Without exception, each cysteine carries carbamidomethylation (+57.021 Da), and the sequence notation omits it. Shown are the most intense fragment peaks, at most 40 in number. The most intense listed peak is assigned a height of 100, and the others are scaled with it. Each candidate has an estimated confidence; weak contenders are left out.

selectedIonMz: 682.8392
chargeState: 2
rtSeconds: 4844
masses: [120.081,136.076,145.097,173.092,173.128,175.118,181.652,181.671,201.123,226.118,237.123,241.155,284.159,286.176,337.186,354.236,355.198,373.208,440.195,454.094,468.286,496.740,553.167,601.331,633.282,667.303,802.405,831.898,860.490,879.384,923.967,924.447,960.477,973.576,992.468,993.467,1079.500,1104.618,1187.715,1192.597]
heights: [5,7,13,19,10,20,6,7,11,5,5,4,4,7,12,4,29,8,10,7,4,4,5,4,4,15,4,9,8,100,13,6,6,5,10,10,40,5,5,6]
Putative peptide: TAISLPDETFDR
Match confidence: confident
Molecular formula: C59H93N15O22
Backbone bonds with an ion: 6 of 11
Neutral mass: 1363.664 Da
Assignments: 120.081 = immonium F, 145.097 = a2, 173.092 = b2, 173.128 = internal IS-CO, 175.118 = y1, 201.123 = internal IS, 286.176 = b3, 355.198 = b4-H2O, 373.208 = b4, 440.195 = y7 2+, 468.286 = b5-H2O, 496.740 = y8 2+, 667.303 = y5, 879.384 = y7, 992.468 = y8, 993.467 = y8 isotope, 1079.500 = y9

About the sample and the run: The biological material was derived from Mycobacterium tuberculosis H37Rv. The study uses induction of the ribosome-stalling toxin VapC4 in Mycobacterium tuberculosis to find newly synthesized proteins and help annotate open reading frames. A vapC4 expression plasmid was induced (or not) with anhydrotetracycline in a parental strain and a vapBC4 deletion strain, and nascent proteins were labelled and enriched. Protein digestion was performed with trypsin. Which instrument? Orbitrap Eclipse.